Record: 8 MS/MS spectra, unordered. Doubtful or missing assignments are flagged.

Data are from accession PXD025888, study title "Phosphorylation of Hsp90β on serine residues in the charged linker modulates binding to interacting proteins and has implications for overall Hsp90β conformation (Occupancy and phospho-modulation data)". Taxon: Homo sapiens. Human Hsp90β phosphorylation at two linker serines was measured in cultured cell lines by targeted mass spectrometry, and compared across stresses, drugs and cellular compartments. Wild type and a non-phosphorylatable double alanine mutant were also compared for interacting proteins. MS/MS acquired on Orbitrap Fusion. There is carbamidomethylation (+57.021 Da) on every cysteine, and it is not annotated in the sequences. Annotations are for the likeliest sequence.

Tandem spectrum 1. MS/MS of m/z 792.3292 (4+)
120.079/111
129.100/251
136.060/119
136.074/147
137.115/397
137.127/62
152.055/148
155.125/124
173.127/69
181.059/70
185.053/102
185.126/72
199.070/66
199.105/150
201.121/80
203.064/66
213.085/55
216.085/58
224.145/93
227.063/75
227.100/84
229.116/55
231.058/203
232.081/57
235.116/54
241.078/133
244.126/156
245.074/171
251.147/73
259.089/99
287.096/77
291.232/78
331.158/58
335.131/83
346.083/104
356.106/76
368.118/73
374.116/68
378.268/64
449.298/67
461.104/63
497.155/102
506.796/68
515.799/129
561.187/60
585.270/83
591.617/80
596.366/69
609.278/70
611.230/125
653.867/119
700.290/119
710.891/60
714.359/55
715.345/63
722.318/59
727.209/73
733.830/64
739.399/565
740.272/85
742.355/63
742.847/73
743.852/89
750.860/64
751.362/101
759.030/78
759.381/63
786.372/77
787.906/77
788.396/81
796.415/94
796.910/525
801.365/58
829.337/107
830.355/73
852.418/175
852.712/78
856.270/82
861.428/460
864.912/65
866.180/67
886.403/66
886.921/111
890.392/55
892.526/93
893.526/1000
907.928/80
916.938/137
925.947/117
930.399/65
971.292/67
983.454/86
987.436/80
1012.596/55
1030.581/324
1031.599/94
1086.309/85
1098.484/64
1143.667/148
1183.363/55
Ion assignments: 120.079: immonium F | 136.074: immonium Y | 137.115: y(1)-H2O | 155.125: y(1) | 173.127: internal-SL-CO | 201.121: internal-SL | 203.064: internal-DD-CO | 224.145: internal-SK[Label:13C(6)15N(2)] | 227.063: internal-ED-H2O | 231.058: internal-DD | 235.116: internal-HP | 241.078: internal-EE-H2O | 244.126: b(3) | 245.074: internal-ED | 251.147: internal-LH | 259.089: internal-EE | 287.096: internal-DGN | 291.232: y(2) | 331.158: b(4) | 335.131: internal-GNY | 346.083: internal-DDD | 356.106: internal-DEE-H2O | 374.116: internal-DEE | 378.268: y(3) | 449.298: y(4) | 461.104: internal-DDDD | 506.796: y(9)-H2O^2 | 515.799: y(9)^2 | 596.366: y(5) | 653.867: y(11)^2 | 710.891: y(12)^2 | 727.209: b(7) | 739.399: y(13)^2 | 787.906: y(14)-H2O^2 | 788.396: y(14)-NH3^2 | 796.910: y(14)^2 | 852.418: y(15)-H2O^2 | 856.270: b(8) | 861.428: y(15)^2 | 890.392: y(23)^3 | 893.526: y(8) | 916.938: y(16)-H2O^2 | 925.947: y(16)^2 | 971.292: b(9) | 983.454: y(17)^2 | 1012.596: y(9)-H2O | 1030.581: y(9) | 1031.599: y(9)+i | 1086.309: b(10) | 1098.484: y(19)^2 | 1143.667: y(10)
Best hit: SGVSS[Phospho]DNEDDDDEEDGNYLHPSLFASK[Label:13C(6)15N(2)]K[Label:13C(6)15N(2)] - 0.70 or SGVS[Phospho]SDNEDDDDEEDGNYLHPSLFASK[Label:13C(6)15N(2)]K[Label:13C(6)15N(2)] - 0.25

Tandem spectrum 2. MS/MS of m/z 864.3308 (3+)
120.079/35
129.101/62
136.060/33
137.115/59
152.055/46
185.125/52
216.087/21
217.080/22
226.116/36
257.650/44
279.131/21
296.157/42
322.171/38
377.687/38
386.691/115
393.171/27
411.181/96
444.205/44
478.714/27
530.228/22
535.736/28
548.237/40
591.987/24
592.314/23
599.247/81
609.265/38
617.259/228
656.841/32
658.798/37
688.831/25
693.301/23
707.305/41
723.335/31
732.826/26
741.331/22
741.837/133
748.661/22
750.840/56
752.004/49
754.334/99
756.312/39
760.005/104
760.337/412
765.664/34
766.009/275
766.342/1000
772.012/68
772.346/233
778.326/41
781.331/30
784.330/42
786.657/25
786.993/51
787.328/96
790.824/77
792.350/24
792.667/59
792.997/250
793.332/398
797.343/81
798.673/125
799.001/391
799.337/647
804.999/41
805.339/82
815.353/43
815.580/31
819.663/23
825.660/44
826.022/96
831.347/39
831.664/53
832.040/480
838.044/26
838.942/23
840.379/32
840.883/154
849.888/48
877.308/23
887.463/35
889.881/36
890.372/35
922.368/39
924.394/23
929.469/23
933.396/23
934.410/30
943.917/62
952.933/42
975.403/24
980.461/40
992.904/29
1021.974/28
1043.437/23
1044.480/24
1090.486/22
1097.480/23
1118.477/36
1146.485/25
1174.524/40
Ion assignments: nothing assigned
Best hit: not identified

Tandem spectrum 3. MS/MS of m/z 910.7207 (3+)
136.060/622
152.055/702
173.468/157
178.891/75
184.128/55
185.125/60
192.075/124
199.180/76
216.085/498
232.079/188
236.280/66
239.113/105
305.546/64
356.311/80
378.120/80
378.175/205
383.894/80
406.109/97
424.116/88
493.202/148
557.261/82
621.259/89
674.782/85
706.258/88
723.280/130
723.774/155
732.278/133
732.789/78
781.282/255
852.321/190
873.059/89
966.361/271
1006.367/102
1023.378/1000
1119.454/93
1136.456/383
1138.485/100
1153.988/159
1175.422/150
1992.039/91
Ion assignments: nothing assigned
Best hit: not identified

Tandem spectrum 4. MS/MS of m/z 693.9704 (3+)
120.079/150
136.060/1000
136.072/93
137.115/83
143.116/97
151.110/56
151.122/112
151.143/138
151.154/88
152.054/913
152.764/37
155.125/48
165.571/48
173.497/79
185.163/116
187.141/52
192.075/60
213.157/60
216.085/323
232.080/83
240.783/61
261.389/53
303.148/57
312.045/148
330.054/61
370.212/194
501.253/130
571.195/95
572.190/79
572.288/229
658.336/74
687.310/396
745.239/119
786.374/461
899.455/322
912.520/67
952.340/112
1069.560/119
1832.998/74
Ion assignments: 137.115: y(1)-H2O | 155.125: y(1) | 370.212: y(3) | 501.253: y(4) | 571.195: b(5)-H2O | 572.288: y(5) | 687.310: y(6) | 745.239: b(7)-H3PO4 | 786.374: y(7) | 899.455: y(8) | 1069.560: y(10)
Best hit: EANNCSS[Phospho]PAGILVDAMSQK[Label:13C(6)15N(2)] - 0.80 or EANNCS[Phospho]SPAGILVDAMSQK[Label:13C(6)15N(2)] - 0.20

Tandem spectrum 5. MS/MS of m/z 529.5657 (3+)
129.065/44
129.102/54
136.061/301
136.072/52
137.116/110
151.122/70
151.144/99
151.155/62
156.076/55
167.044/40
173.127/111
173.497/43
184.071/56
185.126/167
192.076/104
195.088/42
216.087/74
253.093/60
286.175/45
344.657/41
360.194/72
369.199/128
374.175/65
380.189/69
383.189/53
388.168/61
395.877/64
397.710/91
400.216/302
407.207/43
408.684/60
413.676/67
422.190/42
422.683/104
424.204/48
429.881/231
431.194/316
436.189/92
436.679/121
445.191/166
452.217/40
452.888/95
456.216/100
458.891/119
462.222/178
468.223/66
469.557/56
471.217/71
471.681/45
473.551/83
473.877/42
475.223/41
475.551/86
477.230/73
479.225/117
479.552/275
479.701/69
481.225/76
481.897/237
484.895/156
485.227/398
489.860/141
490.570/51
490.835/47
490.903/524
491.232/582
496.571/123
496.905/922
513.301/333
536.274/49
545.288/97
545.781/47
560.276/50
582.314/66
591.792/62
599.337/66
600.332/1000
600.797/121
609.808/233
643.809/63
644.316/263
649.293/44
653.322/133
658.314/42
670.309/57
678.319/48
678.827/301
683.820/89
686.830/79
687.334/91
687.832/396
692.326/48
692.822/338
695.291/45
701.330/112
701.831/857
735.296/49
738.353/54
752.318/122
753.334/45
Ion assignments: 184.071: b(2)-H3PO4 | 185.126: y(1) | 286.175: y(2) | 360.194: y(6)-H2O^2 | 369.199: y(6)^2 | 383.189: y(3)-NH3 | 397.710: y(7)^2 | 400.216: y(3) | 445.191: b(8)-H3PO4^2 | 452.217: internal-HSIN | 496.905: precursor-H3PO4^3 | 513.301: y(4) | 536.274: y(9)-H2O^2 | 545.288: y(9)^2 | 545.781: y(9)^2+i | 582.314: y(5)-H2O | 600.332: y(5) | 600.797: y(10)-H2O^2 | 609.808: y(10)^2 | 644.316: y(11)-H2O^2 | 653.322: y(11)^2 | 687.832: y(12)-H3PO4^2 | 695.291: b(6)-H3PO4 | 752.318: b(7)-H3PO4 | 753.334: b(7)-H3PO4+i
Best hit: NS[Phospho]SER[Label:13C(6)15N(4)]EGHSINTR[Label:13C(6)15N(4)] - 0.70 or NSS[Phospho]ER[Label:13C(6)15N(4)]EGHSINTR[Label:13C(6)15N(4)] - 0.30

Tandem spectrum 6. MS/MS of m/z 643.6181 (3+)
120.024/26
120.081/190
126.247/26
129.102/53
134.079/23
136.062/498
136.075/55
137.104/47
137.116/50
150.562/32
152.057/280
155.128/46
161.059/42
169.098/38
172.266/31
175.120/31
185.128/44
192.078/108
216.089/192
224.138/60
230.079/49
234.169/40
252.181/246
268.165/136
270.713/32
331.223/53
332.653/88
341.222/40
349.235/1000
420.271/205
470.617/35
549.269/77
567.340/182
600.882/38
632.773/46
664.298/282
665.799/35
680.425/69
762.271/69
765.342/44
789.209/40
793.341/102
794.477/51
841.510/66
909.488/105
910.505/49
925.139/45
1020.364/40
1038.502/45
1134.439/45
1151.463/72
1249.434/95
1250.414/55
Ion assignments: 120.081: immonium F | 137.116: y(1)-H2O | 155.128: y(1) | 169.098: internal-AP | 175.120: y(3)^2 | 230.079: internal-DN | 234.169: y(2)-H2O | 252.181: y(2) | 268.165: b(2) | 331.223: y(3)-H2O | 332.653: b(6)-H3PO4^2 | 349.235: y(3) | 420.271: y(4) | 549.269: b(5)-H3PO4 | 567.340: y(5) | 632.773: b(11)-H3PO4^2 | 664.298: b(6)-H3PO4 | 680.425: y(6) | 762.271: b(6) | 793.341: b(7)-H3PO4 | 794.477: y(7) | 909.488: y(8) | 910.505: y(8)+i | 1020.364: b(8) | 1151.463: b(10)-H3PO4 | 1249.434: b(10)
Best hit: R[Label:13C(6)15N(4)]TPS[Phospho]DDEEDNLFAPPK[Label:13C(6)15N(2)] - 0.95 or R[Label:13C(6)15N(4)]T[Phospho]PSDDEEDNLFAPPK[Label:13C(6)15N(2)] - 0.05

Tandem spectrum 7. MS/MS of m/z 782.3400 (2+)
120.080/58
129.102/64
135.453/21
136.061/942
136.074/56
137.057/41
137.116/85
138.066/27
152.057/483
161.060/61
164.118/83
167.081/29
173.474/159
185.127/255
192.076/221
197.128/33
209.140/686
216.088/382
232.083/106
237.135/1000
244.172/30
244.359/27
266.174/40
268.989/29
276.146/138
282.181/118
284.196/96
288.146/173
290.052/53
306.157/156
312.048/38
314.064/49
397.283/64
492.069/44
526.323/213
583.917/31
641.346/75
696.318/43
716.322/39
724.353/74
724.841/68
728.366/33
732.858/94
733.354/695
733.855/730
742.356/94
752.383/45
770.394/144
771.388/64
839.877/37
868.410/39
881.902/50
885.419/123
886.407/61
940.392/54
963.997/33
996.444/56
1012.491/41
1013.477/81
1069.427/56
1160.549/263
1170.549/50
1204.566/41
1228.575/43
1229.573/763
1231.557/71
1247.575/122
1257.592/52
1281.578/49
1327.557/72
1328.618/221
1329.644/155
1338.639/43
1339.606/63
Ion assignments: 120.080: immonium F | 185.127: y(1) | 209.140: a(2) | 237.135: b(2) | 284.196: y(2) | 306.157: b(3)-H3PO4 | 397.283: y(3) | 526.323: y(4) | 641.346: y(5) | 696.318: b(6)-H3PO4 | 733.354: precursor-H3PO4^2 | 733.855: precursor-H3PO4^2+i | 752.383: y(6)-H2O | 770.394: y(6) | 771.388: y(6)+i | 885.419: y(7) | 940.392: b(8)-H3PO4 | 996.444: y(8)-NH3 | 1013.477: y(8) | 1069.427: b(9)-H3PO4 | 1160.549: y(9) | 1229.573: y(10)-H3PO4 | 1281.578: b(11)-H3PO4 | 1327.557: y(10)
Best hit: HVS[Phospho]FQDEDEIVR[Label:13C(6)15N(4)] - 0.99

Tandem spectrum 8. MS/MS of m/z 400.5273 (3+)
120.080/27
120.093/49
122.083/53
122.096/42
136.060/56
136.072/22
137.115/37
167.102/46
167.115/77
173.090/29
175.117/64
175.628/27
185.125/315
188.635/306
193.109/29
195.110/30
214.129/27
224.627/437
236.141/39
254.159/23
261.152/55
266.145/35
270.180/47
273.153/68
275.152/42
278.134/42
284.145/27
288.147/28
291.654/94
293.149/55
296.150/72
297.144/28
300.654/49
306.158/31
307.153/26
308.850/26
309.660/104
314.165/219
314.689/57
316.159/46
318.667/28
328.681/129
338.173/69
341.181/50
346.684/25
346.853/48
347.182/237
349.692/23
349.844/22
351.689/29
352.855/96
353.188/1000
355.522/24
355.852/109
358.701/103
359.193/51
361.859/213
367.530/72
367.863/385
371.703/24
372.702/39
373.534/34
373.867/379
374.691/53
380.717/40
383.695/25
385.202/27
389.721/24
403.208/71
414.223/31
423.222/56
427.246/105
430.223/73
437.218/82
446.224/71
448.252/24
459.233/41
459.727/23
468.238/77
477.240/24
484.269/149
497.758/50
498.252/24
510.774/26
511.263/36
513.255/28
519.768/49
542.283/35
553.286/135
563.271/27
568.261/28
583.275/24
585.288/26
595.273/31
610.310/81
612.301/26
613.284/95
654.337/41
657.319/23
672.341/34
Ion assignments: 167.115: b(2)^2 | 185.125: y(1) | 214.129: y(3)^2 | 224.627: b(3)^2 | 266.145: b(4)-H2O^2 | 275.152: b(4)^2 | 296.150: y(2)-H2O | 297.144: y(2)-NH3 | 309.660: b(5)-H3PO4^2 | 314.165: y(2) | 338.173: b(6)-H3PO4^2 | 367.863: precursor-H3PO4^3 | 427.246: y(3) | 448.252: b(3) | 459.233: b(8)-H3PO4^2 | 459.727: b(8)-H3PO4^2+i | 468.238: y(8)-H3PO4^2 | 484.269: y(4) | 553.286: y(5)-H3PO4 | 654.337: y(6)-H3PO4
Best hit: R[Label:13C(6)15N(4)]R[Label:13C(6)15N(4)]DTS[Phospho]GLER[Label:13C(6)15N(4)] - 0.90 or R[Label:13C(6)15N(4)]R[Label:13C(6)15N(4)]DT[Phospho]SGLER[Label:13C(6)15N(4)] - 0.05